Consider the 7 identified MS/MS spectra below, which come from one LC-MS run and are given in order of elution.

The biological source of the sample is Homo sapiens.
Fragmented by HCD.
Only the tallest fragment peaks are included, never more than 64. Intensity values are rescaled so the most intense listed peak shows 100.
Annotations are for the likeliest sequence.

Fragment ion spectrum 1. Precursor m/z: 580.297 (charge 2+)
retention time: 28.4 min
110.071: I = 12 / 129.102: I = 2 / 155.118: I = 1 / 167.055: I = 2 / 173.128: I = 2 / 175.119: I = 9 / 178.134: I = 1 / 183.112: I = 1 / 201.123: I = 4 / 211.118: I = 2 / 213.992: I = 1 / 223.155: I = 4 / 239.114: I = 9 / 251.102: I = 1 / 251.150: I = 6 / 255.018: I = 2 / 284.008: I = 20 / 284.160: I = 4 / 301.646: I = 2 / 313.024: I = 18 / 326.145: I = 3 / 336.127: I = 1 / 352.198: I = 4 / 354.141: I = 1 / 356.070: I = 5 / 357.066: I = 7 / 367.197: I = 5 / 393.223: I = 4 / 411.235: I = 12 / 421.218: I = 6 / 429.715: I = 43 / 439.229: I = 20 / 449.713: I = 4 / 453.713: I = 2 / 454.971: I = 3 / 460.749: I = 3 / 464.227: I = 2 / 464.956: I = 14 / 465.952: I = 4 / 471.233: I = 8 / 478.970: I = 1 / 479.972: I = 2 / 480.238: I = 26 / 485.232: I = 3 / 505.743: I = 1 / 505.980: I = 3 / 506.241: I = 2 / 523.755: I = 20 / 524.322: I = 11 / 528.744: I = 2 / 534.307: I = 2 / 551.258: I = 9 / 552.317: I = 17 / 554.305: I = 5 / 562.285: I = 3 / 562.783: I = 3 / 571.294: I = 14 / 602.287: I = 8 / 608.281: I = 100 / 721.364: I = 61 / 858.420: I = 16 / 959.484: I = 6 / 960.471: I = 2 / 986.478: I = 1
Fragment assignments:
- 175.12: y1 +R
- 464.23: y4 +SMA
- 551.26: y5 +S
- 608.28: y6 +G
- 721.36: y7 +L
- 858.42: y8 +H
- 429.72: y8^2
- 480.24: y9^2 +T
- 523.76: y10^2 +S
- 201.12: b2 +LS
- 439.23: b4 +TH
- 552.32: b5 +L
- 471.23: y9-H2O^2
- 183.11: b2-H2O
- 284.16: b3-H2O
- 421.22: b4-H2O
- 534.31: b5-H2O
- 173.13: a2
- 411.24: a4
- 524.32: a5
- 571.29: precursor-H2O^2
- 211.12: TH-CO internal
- 223.16: HL-CO internal
- 239.11: TH internal
- 251.15: HL internal
- 326.15: STH internal
- 352.20: THL internal
- 110.07: immonium H
Peptide call: LSTHLGSSMAR, 0.99

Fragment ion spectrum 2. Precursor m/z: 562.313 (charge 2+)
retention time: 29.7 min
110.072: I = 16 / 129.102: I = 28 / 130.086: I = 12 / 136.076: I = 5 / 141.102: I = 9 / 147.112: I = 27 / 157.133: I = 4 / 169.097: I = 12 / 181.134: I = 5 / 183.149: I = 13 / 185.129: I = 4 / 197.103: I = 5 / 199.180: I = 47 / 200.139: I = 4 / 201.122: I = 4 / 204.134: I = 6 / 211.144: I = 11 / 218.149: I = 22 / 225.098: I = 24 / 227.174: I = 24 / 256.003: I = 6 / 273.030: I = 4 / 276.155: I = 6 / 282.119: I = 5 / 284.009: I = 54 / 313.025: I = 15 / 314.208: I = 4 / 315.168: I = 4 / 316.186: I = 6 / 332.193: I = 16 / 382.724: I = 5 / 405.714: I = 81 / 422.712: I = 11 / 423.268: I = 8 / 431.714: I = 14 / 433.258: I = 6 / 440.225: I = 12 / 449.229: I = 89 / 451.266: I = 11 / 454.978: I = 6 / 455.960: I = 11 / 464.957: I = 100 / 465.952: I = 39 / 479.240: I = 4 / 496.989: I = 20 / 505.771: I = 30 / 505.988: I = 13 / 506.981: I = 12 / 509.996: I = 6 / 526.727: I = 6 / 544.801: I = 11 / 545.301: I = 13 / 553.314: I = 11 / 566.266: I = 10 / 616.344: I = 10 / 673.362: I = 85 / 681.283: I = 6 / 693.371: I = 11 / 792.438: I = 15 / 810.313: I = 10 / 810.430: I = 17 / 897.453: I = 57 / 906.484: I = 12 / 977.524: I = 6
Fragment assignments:
- 147.11: y1 +K
- 218.15: y2 +A
- 332.19: y3 +N
- 545.30: y5 +NV
- 616.34: y6 +A
- 673.36: y7 +G
- 810.43: y8 +H
- 405.71: y8^2
- 897.45: y9 +S
- 449.23: y9^2
- 505.77: y10^2 +L
- 227.17: b2 +LL
- 314.21: b3 +S
- 451.27: b4 +H
- 693.37: b7 +GAN
- 792.44: b8 +V
- 906.48: b9 +N
- 977.52: b10 +A
- 129.10: y1-H2O
- 130.09: y1-NH3
- 200.14: y2-H2O
- 201.12: y2-NH3
- 315.17: y3-NH3
- 440.23: y9-H2O^2
- 433.26: b4-H2O
- 199.18: a2
- 423.27: a4
- 553.31: precursor-H2O^2
- 197.10: SH-CO internal
- 225.10: SH internal
- 282.12: SHG internal
- 110.07: immonium H
Peptide call: LLSHGANVNAK, 0.99

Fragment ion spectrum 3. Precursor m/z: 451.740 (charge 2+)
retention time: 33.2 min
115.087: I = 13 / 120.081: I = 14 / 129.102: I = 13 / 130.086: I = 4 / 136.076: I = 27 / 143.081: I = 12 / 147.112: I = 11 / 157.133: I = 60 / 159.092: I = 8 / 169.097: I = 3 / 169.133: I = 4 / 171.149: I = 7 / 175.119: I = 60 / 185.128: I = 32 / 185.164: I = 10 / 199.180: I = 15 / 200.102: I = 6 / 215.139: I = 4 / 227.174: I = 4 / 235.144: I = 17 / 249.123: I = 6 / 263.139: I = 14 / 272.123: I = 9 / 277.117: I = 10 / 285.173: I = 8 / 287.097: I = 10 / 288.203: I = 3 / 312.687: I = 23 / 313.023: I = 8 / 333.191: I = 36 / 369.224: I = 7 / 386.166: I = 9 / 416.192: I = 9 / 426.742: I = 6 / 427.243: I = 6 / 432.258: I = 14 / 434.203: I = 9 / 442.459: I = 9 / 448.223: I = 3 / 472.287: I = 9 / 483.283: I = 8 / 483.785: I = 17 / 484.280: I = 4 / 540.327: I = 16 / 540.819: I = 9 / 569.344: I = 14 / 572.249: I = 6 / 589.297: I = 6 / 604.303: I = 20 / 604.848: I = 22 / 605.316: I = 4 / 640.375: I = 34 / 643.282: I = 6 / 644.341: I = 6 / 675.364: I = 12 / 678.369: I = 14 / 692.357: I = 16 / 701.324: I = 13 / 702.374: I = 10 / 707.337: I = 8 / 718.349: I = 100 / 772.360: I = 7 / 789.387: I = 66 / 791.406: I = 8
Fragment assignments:
- 147.11: y1 +K
- 333.19: y2 +W
- 432.26: y3 +V
- 604.30: y5 +GD
- 718.35: y6 +N
- 789.39: y7 +A
- 185.13: b2 +LA
- 129.10: y1-H2O
- 130.09: y1-NH3
- 701.32: y6-NH3
- 772.36: y7-NH3
- 157.13: a2
- 272.12: GDV internal
- 287.10: NGD internal
- 386.17: NGDV internal
- 159.09: immonium W
Peptide call: LANGDVWK, 0.99

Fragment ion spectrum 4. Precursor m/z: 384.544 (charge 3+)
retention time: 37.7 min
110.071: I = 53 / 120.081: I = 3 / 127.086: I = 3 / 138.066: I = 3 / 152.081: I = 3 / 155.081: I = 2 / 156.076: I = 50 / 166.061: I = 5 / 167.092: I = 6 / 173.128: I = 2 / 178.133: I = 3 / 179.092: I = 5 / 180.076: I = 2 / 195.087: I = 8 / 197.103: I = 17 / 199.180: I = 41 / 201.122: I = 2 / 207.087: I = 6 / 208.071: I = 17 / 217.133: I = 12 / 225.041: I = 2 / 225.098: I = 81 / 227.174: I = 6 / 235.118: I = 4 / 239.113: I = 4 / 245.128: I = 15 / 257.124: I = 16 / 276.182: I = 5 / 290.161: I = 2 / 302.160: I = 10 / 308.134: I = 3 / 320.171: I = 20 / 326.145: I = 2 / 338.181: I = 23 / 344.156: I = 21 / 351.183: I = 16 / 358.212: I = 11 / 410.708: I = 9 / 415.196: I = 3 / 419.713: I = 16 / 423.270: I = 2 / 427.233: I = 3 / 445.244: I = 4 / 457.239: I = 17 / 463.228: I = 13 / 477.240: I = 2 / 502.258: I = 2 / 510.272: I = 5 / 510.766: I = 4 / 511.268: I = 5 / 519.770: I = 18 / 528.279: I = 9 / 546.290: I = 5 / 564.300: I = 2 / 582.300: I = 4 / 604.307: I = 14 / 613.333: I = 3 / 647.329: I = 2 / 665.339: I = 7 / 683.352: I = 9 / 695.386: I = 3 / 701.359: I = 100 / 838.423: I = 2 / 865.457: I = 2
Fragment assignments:
- 156.08: y1 +H
- 257.12: y2 +T
- 344.16: y3 +S
- 457.24: y4 +L
- 604.31: y5 +F
- 701.36: y6 +P
- 351.18: y6^2
- 838.42: y7 +H
- 419.71: y7^2
- 463.23: y8^2 +S
- 519.77: y9^2 +L
- 227.17: b2 +LL
- 695.39: b6
- 138.07: y1-H2O
- 239.11: y2-H2O
- 326.15: y3-H2O
- 683.35: y6-H2O
- 410.71: y7-H2O^2
- 510.77: y9-H2O^2
- 217.13: b4-H2O^2
- 199.18: a2
- 173.13: LS-CO internal
- 197.10: SH-CO internal
- 201.12: LS internal
- 207.09: SH-H2O internal
- 225.10: SH internal
- 235.12: HP internal
- 245.13: PF internal
- 320.17: LSH-H2O internal
- 338.18: LSH internal
- 358.21: PFL internal
- 445.24: PFLS internal
- 546.29: PFLST internal
- 110.07: immonium H
- 120.08: immonium F
- 511.27: y9-H2O^2 isotope
Peptide call: LLSHPFLSTH, 0.99

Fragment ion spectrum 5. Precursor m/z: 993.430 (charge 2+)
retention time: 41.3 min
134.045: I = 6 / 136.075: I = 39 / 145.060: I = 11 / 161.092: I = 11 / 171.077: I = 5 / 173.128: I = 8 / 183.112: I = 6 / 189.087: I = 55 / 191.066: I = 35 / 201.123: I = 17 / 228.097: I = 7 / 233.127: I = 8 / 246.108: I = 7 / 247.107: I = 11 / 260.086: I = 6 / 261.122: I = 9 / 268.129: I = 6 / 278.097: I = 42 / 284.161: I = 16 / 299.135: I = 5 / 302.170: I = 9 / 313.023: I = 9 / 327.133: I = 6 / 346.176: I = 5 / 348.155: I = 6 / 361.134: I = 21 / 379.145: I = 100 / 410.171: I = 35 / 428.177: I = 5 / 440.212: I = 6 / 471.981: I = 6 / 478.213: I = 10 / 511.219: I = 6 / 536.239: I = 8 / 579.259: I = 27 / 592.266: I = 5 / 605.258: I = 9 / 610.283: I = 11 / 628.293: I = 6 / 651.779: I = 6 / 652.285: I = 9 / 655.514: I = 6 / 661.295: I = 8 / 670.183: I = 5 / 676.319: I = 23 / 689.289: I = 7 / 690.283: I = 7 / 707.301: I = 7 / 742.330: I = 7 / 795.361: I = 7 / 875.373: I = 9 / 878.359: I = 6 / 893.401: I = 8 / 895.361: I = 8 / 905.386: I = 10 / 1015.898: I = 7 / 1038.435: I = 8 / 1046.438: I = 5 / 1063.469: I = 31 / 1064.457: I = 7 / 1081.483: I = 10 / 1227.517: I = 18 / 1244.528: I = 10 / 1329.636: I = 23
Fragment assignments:
- 134.05: y1 +D
- 191.07: y2 +G
- 278.10: y3 +S
- 379.15: y4 +T
- 478.21: y5 +V
- 579.26: y6 +T
- 742.33: y7 +Y
- 905.39: y8 +Y
- 189.09: b2 +TS
- 536.24: b5 +PYS
- 1081.48: b11
- 1244.53: b12 +Y
- 260.09: y3-H2O
- 361.13: y4-H2O
- 171.08: b2-H2O
- 268.13: b3-H2O
- 605.26: b6-H2O
- 878.36: b9-NH3
- 1063.47: b11-H2O
- 1064.46: b11-NH3
- 1227.52: b12-NH3
- 161.09: a2
- 145.06: SG internal
- 173.13: TV-CO internal
- 183.11: TV-H2O internal
- 201.12: TV internal
- 228.10: GTS-H2O internal
- 233.13: PY-CO internal
- 246.11: GTS internal
- 261.12: PY internal
- 284.16: TVT-H2O internal
- 302.17: TVT internal
- 327.13: YY internal
- 348.16: SPY internal
- 410.17: YYT-H2O internal
- 428.18: YYT internal
- 136.08: immonium Y
Peptide call: TSPYSSNGTSVYYTVTSGD, 0.99

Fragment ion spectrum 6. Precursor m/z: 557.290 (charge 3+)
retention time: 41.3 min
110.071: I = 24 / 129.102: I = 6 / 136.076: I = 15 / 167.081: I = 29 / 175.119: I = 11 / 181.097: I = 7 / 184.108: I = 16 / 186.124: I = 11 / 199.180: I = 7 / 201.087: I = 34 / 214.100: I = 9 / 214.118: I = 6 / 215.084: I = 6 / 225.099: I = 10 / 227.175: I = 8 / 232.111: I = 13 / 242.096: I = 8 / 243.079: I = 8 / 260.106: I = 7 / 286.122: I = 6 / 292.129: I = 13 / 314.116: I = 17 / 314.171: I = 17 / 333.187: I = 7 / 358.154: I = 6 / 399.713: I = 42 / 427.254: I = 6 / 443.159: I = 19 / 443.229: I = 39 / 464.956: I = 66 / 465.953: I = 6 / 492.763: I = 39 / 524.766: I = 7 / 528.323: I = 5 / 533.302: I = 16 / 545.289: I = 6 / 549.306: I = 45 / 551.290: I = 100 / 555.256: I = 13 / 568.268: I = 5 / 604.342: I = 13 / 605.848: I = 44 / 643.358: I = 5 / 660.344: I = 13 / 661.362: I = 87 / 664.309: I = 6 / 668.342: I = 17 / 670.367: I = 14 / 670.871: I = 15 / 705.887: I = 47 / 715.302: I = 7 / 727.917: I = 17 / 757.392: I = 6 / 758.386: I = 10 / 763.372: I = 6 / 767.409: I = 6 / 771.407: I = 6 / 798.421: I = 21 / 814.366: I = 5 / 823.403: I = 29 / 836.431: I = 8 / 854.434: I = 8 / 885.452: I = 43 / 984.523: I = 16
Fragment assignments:
- 175.12: y1 +R
- 333.19: y3 +SA
- 533.30: y5 +SL
- 604.34: y6 +A
- 661.36: y7 +G
- 798.42: y8 +H
- 399.71: y8^2
- 885.45: y9 +S
- 443.23: y9^2
- 984.52: y10 +V
- 492.76: y10^2
- 549.31: y11^2 +L
- 605.85: y12^2 +L
- 670.37: y13^2 +E
- 705.89: y14^2 +A
- 771.41: y15^2 +M
- 260.11: b2 +QM
- 643.36: y7-H2O
- 242.10: b2-H2O
- 243.08: b2-NH3
- 314.12: b3-NH3
- 443.16: b4-NH3
- 555.26: b5-H2O
- 668.34: b6-H2O
- 767.41: b7-H2O
- 524.77: b10-H2O^2
- 660.34: b13-H2O^2
- 232.11: a2
- 551.29: precursor-H2O^3
- 199.18: LL-CO internal
- 201.09: AE internal
- 225.10: SH internal
- 227.18: LL internal
- 314.17: AEL internal
- 427.25: AELL internal
- 110.07: immonium H
- 670.87: y13^2 isotope
Peptide call: QMAELLVSHGASLSAR, 0.90

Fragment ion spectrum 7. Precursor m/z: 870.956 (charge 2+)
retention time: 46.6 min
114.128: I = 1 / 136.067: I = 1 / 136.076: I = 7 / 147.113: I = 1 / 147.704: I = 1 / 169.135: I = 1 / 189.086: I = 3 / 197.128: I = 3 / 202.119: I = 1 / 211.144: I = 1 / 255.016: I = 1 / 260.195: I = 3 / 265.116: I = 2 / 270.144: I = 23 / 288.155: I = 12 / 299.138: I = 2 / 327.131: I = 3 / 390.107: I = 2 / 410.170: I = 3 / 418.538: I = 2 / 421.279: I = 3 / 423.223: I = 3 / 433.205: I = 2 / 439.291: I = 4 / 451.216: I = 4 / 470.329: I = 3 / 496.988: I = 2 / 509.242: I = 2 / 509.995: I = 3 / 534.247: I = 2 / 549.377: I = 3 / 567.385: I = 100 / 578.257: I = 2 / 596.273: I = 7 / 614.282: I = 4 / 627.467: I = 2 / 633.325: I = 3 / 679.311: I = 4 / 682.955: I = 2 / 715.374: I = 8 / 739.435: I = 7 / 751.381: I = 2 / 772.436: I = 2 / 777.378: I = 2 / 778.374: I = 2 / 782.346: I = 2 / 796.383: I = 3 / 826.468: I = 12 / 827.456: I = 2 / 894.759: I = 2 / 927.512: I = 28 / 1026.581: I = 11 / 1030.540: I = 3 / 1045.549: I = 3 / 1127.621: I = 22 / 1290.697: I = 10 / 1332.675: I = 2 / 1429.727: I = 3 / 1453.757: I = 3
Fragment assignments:
- 147.11: y1 +K
- 260.20: y2 +L
- 470.33: y4 +PL
- 567.39: y5 +P
- 739.44: y7 +GD
- 826.47: y8 +S
- 927.51: y9 +T
- 1026.58: y10 +V
- 1127.62: y11 +T
- 1290.70: y12 +Y
- 1453.76: y13 +Y
- 189.09: b2 +TS
- 288.16: b3 +V
- 451.22: b4 +Y
- 614.28: b5 +Y
- 270.14: b3-H2O
- 433.21: b4-H2O
- 596.27: b5-H2O
- 796.38: b7-H2O
- 423.22: a4
- 211.14: PL internal
- 265.12: YT internal
- 299.14: YY-CO internal
- 327.13: YY internal
- 421.28: PPLL internal
- 136.08: immonium Y
Peptide call: TSVYYTVTSGDPPLLK, 0.99